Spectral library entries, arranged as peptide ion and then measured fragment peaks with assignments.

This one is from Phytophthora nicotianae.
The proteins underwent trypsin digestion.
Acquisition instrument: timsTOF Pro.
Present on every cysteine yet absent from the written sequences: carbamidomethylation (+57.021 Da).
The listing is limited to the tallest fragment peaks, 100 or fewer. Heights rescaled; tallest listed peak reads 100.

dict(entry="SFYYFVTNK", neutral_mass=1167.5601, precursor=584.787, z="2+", x=np.array([207.115, 235.109, 283.145, 299.147, 315.162, 327.128, 344.196, 345.178, 362.205, 380.165, 398.172, 410.210, 443.264, 461.272, 463.266, 474.200, 478.365, 493.242, 511.262, 521.295, 533.239, 535.795, 542.292, 543.244, 545.275, 561.235, 563.329, 575.251, 591.312, 608.344, 621.252, 625.301, 656.305, 674.319, 682.327, 690.265, 716.371, 737.364, 754.379, 771.404, 772.144, 773.911, 788.363, 797.396, 826.449, 877.310, 916.423, 917.459, 934.468, 936.470, 942.545, 956.544, 1022.488, 1081.533]), relInt=np.array([5, 5, 1, 3, 2, 2, 3, 1, 10, 1, 10, 2, 1, 12, 1, 5, 2, 2, 1, 2, 2, 1, 2, 1, 2, 6, 1, 3, 3, 54, 1, 1, 2, 1, 1, 1, 1, 2, 2, 90, 1, 1, 1, 1, 1, 1, 1, 6, 100, 6, 1, 10, 1, 2]), ion=["a2", "b2", "", "", "", "", "y3-18", "y3-17", "y3", "b3-18", "b3", "internal-YFV", "y4-18", "y4", "", "internal-FYY", "", "", "", "", "a4", "", "", "", "", "b4", "", "", "y5-17", "y5", "", "", "", "", "", "", "", "", "y6-17", "y6", "", "", "", "", "", "", "", "", "y7", "", "", "", "", "y8"])
Confidence in the match: secure

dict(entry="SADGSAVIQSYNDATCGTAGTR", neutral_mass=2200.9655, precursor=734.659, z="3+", x=np.array([263.090, 281.648, 285.116, 332.161, 333.191, 402.184, 404.218, 412.188, 414.183, 439.196, 453.168, 458.725, 471.183, 480.170, 487.262, 489.191, 505.272, 508.220, 518.226, 525.238, 533.564, 538.302, 542.258, 543.271, 556.177, 556.290, 560.261, 562.295, 570.253, 588.261, 597.776, 608.242, 609.230, 612.324, 614.321, 616.232, 621.759, 630.318, 634.245, 638.289, 655.293, 662.255, 669.965, 679.287, 683.335, 690.319, 691.310, 701.354, 721.313, 722.327, 723.005, 728.660, 751.319, 751.817, 780.321, 799.355, 801.413, 811.387, 823.373, 829.402, 848.377, 857.371, 884.407, 894.406, 898.423, 907.350, 917.439, 921.436, 942.465, 956.427, 991.433, 1002.253, 1005.953, 1009.435, 1044.457, 1061.481, 1079.506, 1088.510, 1123.489, 1168.470, 1194.564, 1286.559, 1355.553, 1356.532, 1373.584, 1374.587, 1479.694, 1480.623, 1483.636, 1503.639, 1582.691, 1596.699, 1614.715, 1652.762, 1784.809, 1835.771, 2043.892, 2197.917, 2491.550, 2687.465]), relInt=np.array([3, 3, 4, 4, 11, 4, 5, 7, 5, 4, 3, 4, 10, 4, 3, 10, 16, 5, 4, 5, 3, 3, 4, 10, 4, 3, 4, 51, 16, 58, 3, 9, 3, 6, 6, 3, 3, 8, 5, 4, 7, 9, 3, 9, 21, 13, 4, 32, 4, 100, 5, 9, 5, 12, 4, 6, 8, 6, 87, 36, 7, 9, 6, 18, 4, 4, 6, 3, 3, 3, 3, 3, 3, 21, 3, 10, 4, 3, 10, 3, 6, 12, 19, 4, 5, 16, 8, 3, 23, 18, 6, 19, 36, 5, 12, 6, 6, 13, 6, 6]), ion=["", "y6^2", "", "", "y3", "", "y4", "y8^2", "", "y9-17^2", "", "", "b6-18", "internal-SYND", "y5-18", "b6", "y5", "", "", "", "", "", "", "", "", "", "", "y6", "b7-18", "b7", "", "", "", "", "", "", "", "", "", "", "", "", "", "", "b8-18", "", "", "b8", "", "y7", "", "precursor-18^3", "y14^2", "", "", "y15-17^2", "a9", "b9-18", "y8", "b9", "y16-18^2", "", "y17-17^2", "y9", "b10-18", "", "", "", "", "y19-17^2", "y10-18", "", "", "y10", "", "b11-18", "b11", "", "y11", "", "", "y12", "y13-18", "y13-17", "y13", "", "", "", "y14-18", "", "", "y15-18", "y15", "", "y17", "", "y20", "", "", ""])
Confidence in the match: secure

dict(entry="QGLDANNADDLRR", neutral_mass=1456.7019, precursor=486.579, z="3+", x=np.array([282.147, 288.157, 289.200, 338.686, 341.103, 351.163, 354.675, 357.184, 360.250, 381.512, 383.128, 397.174, 408.227, 411.158, 413.197, 419.221, 422.216, 432.712, 440.646, 442.172, 455.680, 459.226, 461.197, 464.176, 482.221, 496.252, 523.770, 539.277, 542.316, 549.795, 559.332, 563.252, 612.247, 627.822, 642.308, 644.305, 646.796, 657.324, 664.296, 665.909, 666.329, 674.365, 696.316, 725.362, 728.368, 731.344, 736.223, 739.215, 745.392, 755.235, 766.365, 771.318, 782.369, 794.384, 799.394, 825.389, 829.368, 842.419, 855.552, 859.411, 881.363, 917.405, 937.439, 949.074, 955.353, 973.485, 996.405, 1044.524, 1141.532, 1143.542, 1159.550, 1169.522, 1272.630, 1329.658, 1339.632, 1439.700, 1441.701, 1456.592]), relInt=np.array([2, 2, 1, 1, 1, 2, 1, 1, 1, 2, 1, 4, 1, 2, 2, 3, 2, 2, 3, 10, 2, 1, 3, 6, 2, 2, 4, 2, 4, 1, 3, 3, 3, 4, 3, 3, 1, 12, 1, 2, 4, 3, 3, 2, 3, 2, 2, 1, 1, 1, 2, 1, 1, 1, 3, 2, 2, 1, 2, 11, 1, 2, 5, 4, 15, 23, 3, 37, 13, 7, 92, 10, 20, 35, 6, 100, 9, 6]), ion=["b3-17", "", "", "", "", "", "", "", "", "", "", "b4-17", "", "", "", "", "", "", "", "", "", "", "", "", "", "", "", "", "", "", "y4", "", "", "y11-18^2", "b12^2", "", "", "y5-17", "", "", "", "y5", "", "", "y6-17", "", "", "", "y6", "", "", "", "", "", "", "", "", "y7-17", "", "", "b9-18", "", "", "", "", "y8", "b10-18", "y9", "y10-18", "", "y10", "", "y11", "y12", "", "", "", ""])
Confidence in the match: secure